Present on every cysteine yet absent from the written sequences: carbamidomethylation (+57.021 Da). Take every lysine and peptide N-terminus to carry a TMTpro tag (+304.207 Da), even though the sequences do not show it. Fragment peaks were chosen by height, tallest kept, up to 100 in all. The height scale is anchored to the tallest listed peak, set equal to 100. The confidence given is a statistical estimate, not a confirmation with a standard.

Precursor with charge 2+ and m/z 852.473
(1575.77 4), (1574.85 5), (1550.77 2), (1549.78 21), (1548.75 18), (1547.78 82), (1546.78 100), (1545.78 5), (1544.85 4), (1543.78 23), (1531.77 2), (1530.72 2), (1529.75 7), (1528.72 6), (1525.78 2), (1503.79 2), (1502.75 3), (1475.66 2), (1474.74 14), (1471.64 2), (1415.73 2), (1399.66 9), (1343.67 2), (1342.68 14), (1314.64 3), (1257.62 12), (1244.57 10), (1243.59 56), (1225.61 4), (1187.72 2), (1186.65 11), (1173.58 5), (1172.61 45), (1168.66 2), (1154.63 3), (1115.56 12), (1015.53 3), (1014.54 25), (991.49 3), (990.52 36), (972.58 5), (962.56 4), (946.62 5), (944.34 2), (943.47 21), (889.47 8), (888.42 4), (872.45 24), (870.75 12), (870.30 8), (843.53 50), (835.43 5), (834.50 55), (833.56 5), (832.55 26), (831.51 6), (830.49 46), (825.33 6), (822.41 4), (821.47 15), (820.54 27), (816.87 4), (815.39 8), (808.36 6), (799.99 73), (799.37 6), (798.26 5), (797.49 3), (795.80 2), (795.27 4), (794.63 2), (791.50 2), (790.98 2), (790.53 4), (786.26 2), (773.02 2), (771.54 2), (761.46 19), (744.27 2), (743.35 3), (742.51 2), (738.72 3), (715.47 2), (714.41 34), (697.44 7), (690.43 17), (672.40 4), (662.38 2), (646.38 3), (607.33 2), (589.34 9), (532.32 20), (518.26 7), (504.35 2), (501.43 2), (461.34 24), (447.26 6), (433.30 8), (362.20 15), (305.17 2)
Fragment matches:
y5: 447.26
y6: 518.26
y8: 714.41
y9: 815.39
y10: 872.45
y11: 943.47
y12: 1014.54
y13: 1115.56
y14: 1172.61
y15: 1243.59
y16: 1342.68
b1: 362.20
b2: 461.34
b3: 532.32
b4: 589.34
b5: 690.43
b6: 761.46
b7: 832.55
b8: 889.47
b9: 990.52
b11: 1186.65
b12: 1257.62
b13: 1314.64
b14: 1415.73
b16: 1529.75
y8-NH3: 697.44
y9-H2O: 797.49
y14-H2O: 1154.63
y15-H2O: 1225.61
b5-H2O: 672.40
b6-H2O: 743.35
b9-H2O: 972.58
b11-H2O: 1168.66
a2: 433.30
a3: 504.35
a9: 962.56
precursor-H2O 2+: 843.53
y8 isotope: 715.47
b7 isotope: 833.56
y11 isotope: 944.34
b9 isotope: 991.49
y12 isotope: 1015.53
y14 isotope: 1173.58
b11 isotope: 1187.72
y15 isotope: 1244.57
y16 isotope: 1343.67
b16 isotope: 1530.72
Plausible peptides:
#1 GVAGTAAGTPVAGTGGR 99%
Theoretical neutral mass: 1702.9287 Da | Explained intensity: 48% | Bond coverage: 14 of 16 | Protein match: PRC-barrel domain-containing protein (KY5_6535, A0A291QJC0) | Position in protein: 114-130 | Residues the ladder does not order: P10-V11

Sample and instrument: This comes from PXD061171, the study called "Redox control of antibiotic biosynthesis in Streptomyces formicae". Sample: Streptomyces formicae. Conditions of this sample: material: whole-cell biomass; medium: SFM agar; time: 5 days growth. Protein digestion was performed with trypsin. Fragmentation was carried out by CID, with Orbitrap Eclipse as the instrument. The fragment scans are low resolution (about ±0.5 m/z).